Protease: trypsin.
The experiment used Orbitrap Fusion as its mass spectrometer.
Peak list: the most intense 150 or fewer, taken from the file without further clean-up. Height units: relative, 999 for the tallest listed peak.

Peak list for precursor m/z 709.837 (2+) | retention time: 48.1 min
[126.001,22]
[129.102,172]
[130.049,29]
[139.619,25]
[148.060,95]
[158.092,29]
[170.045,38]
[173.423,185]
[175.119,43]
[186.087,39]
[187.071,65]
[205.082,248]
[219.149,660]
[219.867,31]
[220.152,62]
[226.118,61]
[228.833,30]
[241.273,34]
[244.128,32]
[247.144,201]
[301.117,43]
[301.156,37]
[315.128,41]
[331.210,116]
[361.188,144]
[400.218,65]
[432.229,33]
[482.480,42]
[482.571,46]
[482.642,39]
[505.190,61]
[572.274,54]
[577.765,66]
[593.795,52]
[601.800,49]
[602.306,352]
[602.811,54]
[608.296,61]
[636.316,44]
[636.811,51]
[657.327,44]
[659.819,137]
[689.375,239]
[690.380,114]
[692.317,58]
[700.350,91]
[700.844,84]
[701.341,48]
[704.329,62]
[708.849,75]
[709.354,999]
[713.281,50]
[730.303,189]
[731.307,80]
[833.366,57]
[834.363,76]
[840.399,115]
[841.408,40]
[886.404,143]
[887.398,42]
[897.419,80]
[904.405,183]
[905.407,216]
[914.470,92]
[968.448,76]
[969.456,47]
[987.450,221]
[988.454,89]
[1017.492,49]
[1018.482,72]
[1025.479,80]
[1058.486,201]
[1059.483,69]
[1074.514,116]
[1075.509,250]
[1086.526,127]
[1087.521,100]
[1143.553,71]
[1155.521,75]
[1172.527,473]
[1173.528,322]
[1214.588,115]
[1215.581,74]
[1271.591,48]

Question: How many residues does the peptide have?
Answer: A total of 14 residues.

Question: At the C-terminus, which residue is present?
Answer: E = glutamate.

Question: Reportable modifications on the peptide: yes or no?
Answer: No, there is none to report.

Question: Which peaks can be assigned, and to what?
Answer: 219.149 a2, 1172.527 y12, 1173.528 y12 M+1, 205.082 y2, 689.375 b6, 987.450 y10, 1058.486 y11, 247.144 b2, 730.303 y8, 361.188 b3, 886.404 y9, 1086.526 b10, 1214.588 b12, 690.380 b6 M+1, 1087.521 b10 M+1, 148.060 y1, 914.470 b8, 988.454 y10 M+1, 731.307 y8 M+1, 1155.521 y12-NH3, 1215.581 b12 M+1, 1143.553 b11, 1059.483 y11 M+1, 577.765 y12-H2O++, 187.071 y2-H2O, 220.152 a2 M+1, 505.190 y6, 226.118 int. PQ, 572.274 b11++, 713.281 y8-NH3, 1271.591 b13, 636.316 b13++, 315.128 y4-H2O, 186.087 int. NA, 432.229 b4, 130.049 y1-H2O, 158.092 int. NA-CO

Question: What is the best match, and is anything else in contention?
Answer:
1. FVNATRPQGDGAGE | 99%
Another precursor seems to contribute: VDKGLAEEEDGVR, 2+, precursor 708.85. Ions: 175.119 y1, 331.210 y3, 400.218 b4, 833.366 y7, 904.405 y8